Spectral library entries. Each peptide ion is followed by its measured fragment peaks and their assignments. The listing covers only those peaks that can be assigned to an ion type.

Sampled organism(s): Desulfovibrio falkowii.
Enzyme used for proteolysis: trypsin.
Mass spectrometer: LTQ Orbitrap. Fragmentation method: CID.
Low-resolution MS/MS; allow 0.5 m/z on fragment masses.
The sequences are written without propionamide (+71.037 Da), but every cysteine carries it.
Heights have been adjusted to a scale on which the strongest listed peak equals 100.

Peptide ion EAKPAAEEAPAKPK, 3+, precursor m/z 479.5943
270.7	35	y(5)(2+)
370.6	10	y(7)(2+) or y(11)(3+)
372.0	25	y(3)
435.4	48	y(8)(2+)
440.2	47	b(9)-H2O(2+)
470.9	13	y(9)(2+)
540.3	100	y(5)
541.2	27	y(5) iso1
550.3	32	b(6)-H2O
611.4	25	y(6)
Conf.: 99%